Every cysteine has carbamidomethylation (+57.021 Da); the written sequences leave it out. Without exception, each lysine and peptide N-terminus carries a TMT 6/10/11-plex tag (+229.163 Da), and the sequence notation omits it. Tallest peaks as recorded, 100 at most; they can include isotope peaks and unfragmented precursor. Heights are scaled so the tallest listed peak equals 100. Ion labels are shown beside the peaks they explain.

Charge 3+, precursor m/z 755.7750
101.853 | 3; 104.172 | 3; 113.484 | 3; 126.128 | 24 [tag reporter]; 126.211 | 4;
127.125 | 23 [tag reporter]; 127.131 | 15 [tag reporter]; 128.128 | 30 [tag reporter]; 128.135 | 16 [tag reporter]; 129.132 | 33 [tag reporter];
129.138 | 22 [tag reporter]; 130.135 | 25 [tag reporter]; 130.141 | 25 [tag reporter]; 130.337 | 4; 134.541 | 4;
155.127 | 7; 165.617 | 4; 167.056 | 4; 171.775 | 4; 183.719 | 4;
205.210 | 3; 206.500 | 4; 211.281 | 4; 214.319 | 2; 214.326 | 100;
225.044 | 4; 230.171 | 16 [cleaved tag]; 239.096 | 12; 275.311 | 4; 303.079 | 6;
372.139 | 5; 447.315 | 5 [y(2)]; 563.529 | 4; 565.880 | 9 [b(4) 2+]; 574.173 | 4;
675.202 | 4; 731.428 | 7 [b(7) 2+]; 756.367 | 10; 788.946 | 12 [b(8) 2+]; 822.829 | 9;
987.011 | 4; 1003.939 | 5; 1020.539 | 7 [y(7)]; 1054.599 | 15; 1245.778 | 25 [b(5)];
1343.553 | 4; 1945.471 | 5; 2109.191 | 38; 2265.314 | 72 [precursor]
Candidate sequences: {"AKKDDTDDEIAK": 0.90}
Formula: C87[13C]16H173N19[15N]4O32
Explained intensity: 56%
Cleavages seen: 5 of 11
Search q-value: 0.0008
Source protein: Calnexin (CANX, P27824)
Position in protein: 88-99
Order not fixed by the main ion series: A1-D4, T6-D7, E9-I10, A11-K12

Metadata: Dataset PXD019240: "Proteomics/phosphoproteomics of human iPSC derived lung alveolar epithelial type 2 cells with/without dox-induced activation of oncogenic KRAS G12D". Organism(s): Homo sapiens. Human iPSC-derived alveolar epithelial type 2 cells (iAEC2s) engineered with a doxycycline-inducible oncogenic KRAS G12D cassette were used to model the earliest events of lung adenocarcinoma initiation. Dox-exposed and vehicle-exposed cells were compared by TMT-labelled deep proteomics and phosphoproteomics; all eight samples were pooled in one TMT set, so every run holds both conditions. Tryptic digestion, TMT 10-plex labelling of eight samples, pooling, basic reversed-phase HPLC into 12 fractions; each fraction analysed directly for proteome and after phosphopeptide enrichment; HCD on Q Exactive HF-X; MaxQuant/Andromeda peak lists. Conditions of this sample: strain: iPSC line with NKX2-1 GFP and SFTPC tdTomato reporters; material: iPSC-derived alveolar epithelial type 2 cells; genotype: doxycycline-inducible KRAS G12D in AAVS1; extract: whole proteome; tmt mix: doxycycline vs vehicle. Cleaved with trypsin. Instrument = Q Exactive HF-X. The peak lists were processed by MaxQuant, which moves fragments of known charge to their 1+ m/z.